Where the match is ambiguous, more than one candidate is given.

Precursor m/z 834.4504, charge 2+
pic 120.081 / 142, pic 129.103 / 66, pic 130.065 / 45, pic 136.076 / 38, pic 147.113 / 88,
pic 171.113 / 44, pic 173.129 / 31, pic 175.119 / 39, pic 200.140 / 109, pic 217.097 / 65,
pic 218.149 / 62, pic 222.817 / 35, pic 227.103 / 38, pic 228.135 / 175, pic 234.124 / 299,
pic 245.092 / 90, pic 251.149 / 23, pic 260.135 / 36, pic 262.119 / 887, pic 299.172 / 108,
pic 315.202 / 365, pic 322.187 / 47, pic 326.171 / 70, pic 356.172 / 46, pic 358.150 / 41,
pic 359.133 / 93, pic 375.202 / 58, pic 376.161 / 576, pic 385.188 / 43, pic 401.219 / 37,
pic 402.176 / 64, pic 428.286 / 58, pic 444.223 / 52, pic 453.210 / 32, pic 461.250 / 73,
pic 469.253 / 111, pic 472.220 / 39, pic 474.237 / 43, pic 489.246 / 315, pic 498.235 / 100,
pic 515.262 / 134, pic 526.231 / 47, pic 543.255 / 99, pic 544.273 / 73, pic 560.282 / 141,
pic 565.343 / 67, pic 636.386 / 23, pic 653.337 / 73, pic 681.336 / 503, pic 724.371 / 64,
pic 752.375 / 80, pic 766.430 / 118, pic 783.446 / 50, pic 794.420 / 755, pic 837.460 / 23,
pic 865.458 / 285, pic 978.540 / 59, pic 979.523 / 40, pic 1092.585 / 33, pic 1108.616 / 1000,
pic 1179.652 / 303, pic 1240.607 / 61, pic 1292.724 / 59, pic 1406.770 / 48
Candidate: NFNLAPEVFAHIPAK (prob. 99%)
Chemical formula: C79H118N20O20
Mass error: +1.9 ppm
Explained intensity: 74%
Cleavages seen: 11 of 14
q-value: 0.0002
From protein: Cupin type-1 domain-containing protein (BJF96_g6168, A0A2J8DTG0)
Location: 244-258
Protein's organism: Verticillium dahliae
Precursor neutral mass: 1666.886 Da
Ions assigned:
120.081  Imm-F
129.103  y_1-H2O
147.113  y_1
200.140  y_2-H2O
218.149  y_2
227.103  internal PE
228.135  internal NL
234.124  a_2
245.092  b_2-NH3
251.149  internal HI
262.119  b_2
299.172  internal NLA
315.202  y_3
322.187  internal AHI
326.171  internal PEV
356.172  internal FAH
358.150  b_3-H2O
359.133  b_3-NH3
375.202  internal FNL
376.161  b_3
428.286  y_4
461.250  a_4
469.253  internal FAHI
472.220  b_4-NH3
489.246  b_4
543.255  b_5-NH3
544.273  internal PEVFA
560.282  b_5
565.343  y_5
636.386  y_6
681.336  internal PEVFAH
766.430  y_7-NH3
783.446  y_7
1108.616  y_10
1179.652  y_11
1240.607  b_11
1292.724  y_12
1406.770  y_13

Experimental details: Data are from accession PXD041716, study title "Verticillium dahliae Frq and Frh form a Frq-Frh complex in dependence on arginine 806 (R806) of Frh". The analysed material came from Verticillium dahliae JR2. Experimental condition: strain: JR2; material: mycelium; medium: simulated xylem medium; time: 2 days; extract: GFP pull-down eluate. Protein digestion was performed with trypsin. Instrument | Q Exactive HF. These are deconvoluted peaks, so an ion of higher charge, the precursor included, can appear at its 1+ m/z.